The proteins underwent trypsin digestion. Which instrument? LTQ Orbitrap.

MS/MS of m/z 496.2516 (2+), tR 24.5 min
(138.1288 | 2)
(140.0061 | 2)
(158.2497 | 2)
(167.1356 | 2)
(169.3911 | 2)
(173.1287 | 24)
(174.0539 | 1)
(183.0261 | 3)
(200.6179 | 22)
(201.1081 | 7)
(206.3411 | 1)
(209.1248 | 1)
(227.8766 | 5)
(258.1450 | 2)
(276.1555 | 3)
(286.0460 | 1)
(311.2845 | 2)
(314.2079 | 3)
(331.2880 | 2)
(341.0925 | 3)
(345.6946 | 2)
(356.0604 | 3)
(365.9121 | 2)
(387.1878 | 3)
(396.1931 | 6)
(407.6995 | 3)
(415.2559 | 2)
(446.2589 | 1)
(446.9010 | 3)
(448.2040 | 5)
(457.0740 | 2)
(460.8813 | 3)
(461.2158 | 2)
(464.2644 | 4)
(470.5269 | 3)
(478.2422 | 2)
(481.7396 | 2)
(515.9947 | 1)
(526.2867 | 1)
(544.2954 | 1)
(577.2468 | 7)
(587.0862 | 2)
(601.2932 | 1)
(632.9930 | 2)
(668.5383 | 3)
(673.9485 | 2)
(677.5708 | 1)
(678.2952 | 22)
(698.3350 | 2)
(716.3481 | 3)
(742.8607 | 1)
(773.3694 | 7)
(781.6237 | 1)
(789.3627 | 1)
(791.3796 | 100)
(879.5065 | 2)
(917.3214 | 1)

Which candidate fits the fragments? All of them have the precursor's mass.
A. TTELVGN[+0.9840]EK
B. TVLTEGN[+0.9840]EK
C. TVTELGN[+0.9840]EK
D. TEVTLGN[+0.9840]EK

Option B. Ion matches (b and y): 4 for A, 10 for B, 6 for C and 4 for D.

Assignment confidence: 98%
Peaks accounted for: y2 276.1555 | y4 448.2040 | y5 577.2468 | y6 678.2952 | y7 791.3796 | y7²⁺ 396.1931 | b3 314.2079 | b4 415.2559 | b5 544.2954 | b7 716.3481 | y2-H2O 258.1450 | y7-H2O 773.3694 | y7-H2O²⁺ 387.1878 | b5-H2O 526.2867 | b7-H2O 698.3350 | a2 173.1287